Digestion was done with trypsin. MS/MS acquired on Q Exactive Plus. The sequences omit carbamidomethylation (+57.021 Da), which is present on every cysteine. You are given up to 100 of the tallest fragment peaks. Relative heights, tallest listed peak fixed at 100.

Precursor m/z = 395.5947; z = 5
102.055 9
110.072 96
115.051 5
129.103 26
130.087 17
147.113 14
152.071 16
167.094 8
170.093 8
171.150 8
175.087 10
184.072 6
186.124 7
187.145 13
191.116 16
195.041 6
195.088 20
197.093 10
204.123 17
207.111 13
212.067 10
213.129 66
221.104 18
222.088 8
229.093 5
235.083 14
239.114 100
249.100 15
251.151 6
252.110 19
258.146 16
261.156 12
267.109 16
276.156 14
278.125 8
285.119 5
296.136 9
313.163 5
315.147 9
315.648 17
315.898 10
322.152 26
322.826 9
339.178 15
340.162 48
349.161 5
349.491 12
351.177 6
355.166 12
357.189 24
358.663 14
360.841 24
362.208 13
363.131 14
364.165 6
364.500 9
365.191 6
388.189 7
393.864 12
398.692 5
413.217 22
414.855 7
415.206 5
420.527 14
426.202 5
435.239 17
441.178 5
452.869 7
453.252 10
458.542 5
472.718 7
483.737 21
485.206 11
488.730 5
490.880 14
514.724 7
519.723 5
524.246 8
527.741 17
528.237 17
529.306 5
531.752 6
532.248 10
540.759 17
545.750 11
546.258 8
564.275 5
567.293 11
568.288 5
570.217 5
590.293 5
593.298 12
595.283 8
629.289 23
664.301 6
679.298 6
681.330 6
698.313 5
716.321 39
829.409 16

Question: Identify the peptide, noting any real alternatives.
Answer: THTINNNVNHLSSEHEK - 0.99

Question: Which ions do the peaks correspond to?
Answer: 239.11 b2, 110.07 Imm-H, 340.16 b3, 716.32 y6, 129.10 y1-H2O, 322.15 b3-H2O, 360.84 y9+++, 629.29 y5, 413.22 y3, 483.74 y8++, 252.11 internal NH, 221.10 b2-H2O, 435.24 b4-H2O, 540.76 y9++, 130.09 y1-NH3, 267.11 internal EH, 829.41 y7, 258.15 y2-H2O, 249.10 internal EH-H2O, 358.66 y6++, 147.11 y1, 276.16 y2, 207.11 y3++, 393.86 y10+++, 567.29 b5, 453.25 b4, 532.25 y9-NH3++, 102.06 Imm-E, 322.83 y8+++, 315.15 y5++, 524.25 y4-H2O, 664.30 b6-NH3, 681.33 b6, 365.19 internal NHL, 351.18 internal VNH, 251.15 internal HL, 531.75 y9-H2O++, 564.28 b10-H2O++, 590.29 y10++, 698.31 y6-H2O, 229.09 internal NN, 415.21 y7++

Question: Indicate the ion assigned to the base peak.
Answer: It is b2 at m/z 239.114: the first 2 residues (TH), charge 1+.

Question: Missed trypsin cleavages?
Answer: Missed cleavages: none.